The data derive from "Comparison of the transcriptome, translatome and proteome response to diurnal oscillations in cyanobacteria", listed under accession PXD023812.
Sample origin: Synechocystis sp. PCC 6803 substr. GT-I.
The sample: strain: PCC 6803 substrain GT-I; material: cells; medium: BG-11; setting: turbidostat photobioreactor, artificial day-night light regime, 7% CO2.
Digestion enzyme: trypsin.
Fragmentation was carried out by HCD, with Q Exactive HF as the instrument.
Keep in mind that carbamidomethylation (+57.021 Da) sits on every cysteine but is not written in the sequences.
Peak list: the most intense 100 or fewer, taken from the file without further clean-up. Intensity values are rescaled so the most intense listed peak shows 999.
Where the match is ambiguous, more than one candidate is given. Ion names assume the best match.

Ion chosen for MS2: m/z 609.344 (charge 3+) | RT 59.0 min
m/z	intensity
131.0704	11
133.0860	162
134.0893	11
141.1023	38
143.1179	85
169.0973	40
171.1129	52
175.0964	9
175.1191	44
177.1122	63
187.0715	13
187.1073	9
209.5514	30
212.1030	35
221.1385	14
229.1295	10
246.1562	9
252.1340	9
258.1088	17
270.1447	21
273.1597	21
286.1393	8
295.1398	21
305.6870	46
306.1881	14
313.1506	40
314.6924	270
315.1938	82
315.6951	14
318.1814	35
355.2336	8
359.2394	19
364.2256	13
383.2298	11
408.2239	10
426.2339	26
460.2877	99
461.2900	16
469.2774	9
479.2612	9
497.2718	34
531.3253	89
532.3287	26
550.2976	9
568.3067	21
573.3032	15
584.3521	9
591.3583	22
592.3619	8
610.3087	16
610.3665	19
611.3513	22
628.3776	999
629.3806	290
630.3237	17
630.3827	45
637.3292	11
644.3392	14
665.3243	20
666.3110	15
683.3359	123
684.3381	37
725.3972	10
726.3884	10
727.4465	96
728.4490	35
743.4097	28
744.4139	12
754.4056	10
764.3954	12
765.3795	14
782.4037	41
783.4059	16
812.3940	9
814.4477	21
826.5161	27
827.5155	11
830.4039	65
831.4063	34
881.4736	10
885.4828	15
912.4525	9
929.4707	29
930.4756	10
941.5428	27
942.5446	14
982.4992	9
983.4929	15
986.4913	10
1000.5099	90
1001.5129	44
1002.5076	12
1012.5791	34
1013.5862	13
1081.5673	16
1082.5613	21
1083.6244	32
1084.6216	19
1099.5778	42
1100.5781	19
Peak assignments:
m/z 175.1191: y1 +R
m/z 246.1562: y2 +A
m/z 359.2394: y3 +I
m/z 460.2877: y4 +T
m/z 531.3253: y5 +A
m/z 628.3776: y6 +P
m/z 314.6924: y6^2+
m/z 727.4465: y7 +V
m/z 364.2256: y7^2+
m/z 826.5161: y8 +V
m/z 941.5428: y9 +D
m/z 1012.5791: y10 +A
m/z 1083.6244: y11 +A
m/z 171.1129: b2 +GI
m/z 318.1814: b3 +F
m/z 630.3237: b6 +PNT
m/z 743.4097: b7 +L
m/z 814.4477: b8 +A
m/z 885.4828: b9 +A
m/z 1000.5099: b10 +D
m/z 1099.5778: b11 +V
m/z 229.1295: y2-NH3
m/z 611.3513: y6-NH3
m/z 305.6870: y6-H2O^2+
m/z 725.3972: b7-H2O
m/z 726.3884: b7-NH3
m/z 982.4992: b10-H2O
m/z 983.4929: b10-NH3
m/z 1081.5673: b11-H2O
m/z 1082.5613: b11-NH3
m/z 143.1179: a2
m/z 141.1023: internal PA-CO
m/z 169.0973: internal PA
m/z 187.0715: internal AD
m/z 212.1030: internal PN
m/z 252.1340: internal PAT-H2O
m/z 258.1088: internal AAD
m/z 270.1447: internal PAT
m/z 286.1393: internal ADV
m/z 295.1398: internal PNT-H2O
m/z 313.1506: internal PNT
m/z 383.2298: internal PATI
m/z 426.2339: internal PNTL
m/z 497.2718: internal PNTLA
m/z 568.3067: internal PNTLAA
m/z 306.1881: y6-H2O^2+ 13C
m/z 315.1938: y6^2+ 13C
m/z 315.6951: y6^2+ 13C2
m/z 461.2900: y4 13C
m/z 532.3287: y5 13C
m/z 629.3806: y6 13C
m/z 630.3827: y6 13C2
m/z 728.4490: y7 13C
m/z 744.4139: b7 13C
m/z 827.5155: y8 13C
m/z 942.5446: y9 13C
m/z 1001.5129: b10 13C
m/z 1002.5076: b10 13C2
m/z 1013.5862: y10 13C
m/z 1084.6216: y11 13C
m/z 1100.5781: b11 13C
Candidates, best first:
1) GIFPNTLAADVVPATIAR (confidence 0.99)
Molecular formula: C83H136N22O24
Matched intensity: 78%
Cleavages seen: 14 of 17
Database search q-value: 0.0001
Source protein: Orange carotenoid-binding protein (slr1963, P74102)
Location: 10-27
Taxon: Synechocystis sp.
Order not shown by the fragments: G1-I2, P4-T6